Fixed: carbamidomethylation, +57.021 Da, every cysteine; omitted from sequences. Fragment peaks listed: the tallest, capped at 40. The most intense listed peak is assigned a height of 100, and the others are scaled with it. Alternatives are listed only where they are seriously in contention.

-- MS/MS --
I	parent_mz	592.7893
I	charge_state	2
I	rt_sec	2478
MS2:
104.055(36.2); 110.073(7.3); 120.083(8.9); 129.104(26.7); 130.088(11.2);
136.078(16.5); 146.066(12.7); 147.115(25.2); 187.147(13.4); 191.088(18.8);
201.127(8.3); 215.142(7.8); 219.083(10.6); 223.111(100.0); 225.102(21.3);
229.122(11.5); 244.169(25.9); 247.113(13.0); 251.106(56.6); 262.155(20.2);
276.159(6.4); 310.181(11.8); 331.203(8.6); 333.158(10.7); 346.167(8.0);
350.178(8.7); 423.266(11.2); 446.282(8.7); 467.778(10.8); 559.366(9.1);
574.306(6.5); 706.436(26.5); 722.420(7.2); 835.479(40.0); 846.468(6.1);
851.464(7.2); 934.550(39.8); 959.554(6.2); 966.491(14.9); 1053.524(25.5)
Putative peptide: MSDEEGILYK
Probability: 0.99
Modified residues: none | Elemental formula: C51H81N11O19S | Calculated mass: 1183.5431 Da | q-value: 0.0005 | Observed mass: 1183.564 Da | Order taken from the database: E5-I7
Annotated peaks: y1 +K = 147.115 | y2 +Y = 310.181 | y3 +L = 423.266 | y6 +EGI = 722.420 | y7 +E = 851.464 | y8 +D = 966.491 | y9 +S = 1053.524 | b2 +MS = 219.083 | y1-H2O = 129.104 | y1-NH3 = 130.088 | a2 = 191.088 | M immonium = 104.055 | Y immonium = 136.078

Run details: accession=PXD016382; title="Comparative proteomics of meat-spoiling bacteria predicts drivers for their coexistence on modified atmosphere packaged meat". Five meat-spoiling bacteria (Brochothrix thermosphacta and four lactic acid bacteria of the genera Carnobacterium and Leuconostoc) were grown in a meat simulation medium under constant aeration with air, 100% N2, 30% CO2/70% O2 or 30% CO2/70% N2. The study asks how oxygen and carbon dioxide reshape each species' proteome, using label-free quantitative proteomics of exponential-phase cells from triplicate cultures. Sample conditions: material: bacterial cells; medium: meat simulation medium; time: exponential growth phase. Enzyme: trypsin. Measured on Q Exactive HF-X (HCD).